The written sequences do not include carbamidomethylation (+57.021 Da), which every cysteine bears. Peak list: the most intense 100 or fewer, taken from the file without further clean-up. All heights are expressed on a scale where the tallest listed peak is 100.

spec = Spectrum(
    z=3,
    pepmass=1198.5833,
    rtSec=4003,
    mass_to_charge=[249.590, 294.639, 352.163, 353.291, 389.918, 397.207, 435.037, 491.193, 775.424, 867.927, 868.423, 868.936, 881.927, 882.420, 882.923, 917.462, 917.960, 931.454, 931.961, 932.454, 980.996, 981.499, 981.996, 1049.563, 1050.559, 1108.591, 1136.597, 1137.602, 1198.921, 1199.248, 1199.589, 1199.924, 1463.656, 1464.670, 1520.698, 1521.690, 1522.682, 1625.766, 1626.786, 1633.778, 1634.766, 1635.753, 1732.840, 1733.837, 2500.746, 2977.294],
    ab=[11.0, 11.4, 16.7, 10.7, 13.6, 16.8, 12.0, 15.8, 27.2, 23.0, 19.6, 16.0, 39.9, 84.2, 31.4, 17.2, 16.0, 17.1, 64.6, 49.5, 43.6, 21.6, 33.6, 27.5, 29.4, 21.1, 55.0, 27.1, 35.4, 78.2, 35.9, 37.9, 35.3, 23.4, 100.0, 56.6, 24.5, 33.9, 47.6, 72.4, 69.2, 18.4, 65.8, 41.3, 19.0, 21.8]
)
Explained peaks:
y7	775.42
y14	1463.66
y15	1520.70
y16	1633.78
y17	1732.84
b3	397.21
b10	1049.56
b11	1136.60
b15	1625.77
b16++	881.93
b17++	931.45
b18++	981.00
internal-DHV	352.16
b18++ isotope	981.50
b18++ 2nd isotope	982.00
b10 isotope	1050.56
b11 isotope	1137.60
y14 isotope	1464.67
y15 isotope	1521.69
y15 2nd isotope	1522.68
y17 isotope	1733.84
Rank 1: TER[Label:13C(6)15N(4)]PVNSAALSPNYDHVVLGGGQEAMDVTTTSTR[Label:13C(6)15N(4)]
P(correct): 90%
Precursor mass error: -1.4 ppm
Explained intensity: 51%
Bonds covered: 10 of 33
Taxon: Homo sapiens
Precursor neutral mass: 3592.728 Da
Order taken from the database: T1-R3, P4-L10, P12-D15, G21-D27, V28-R34

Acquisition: The sample was prepared from Homo sapiens. The proteins underwent trypsin digestion. MS instrument: Q Exactive.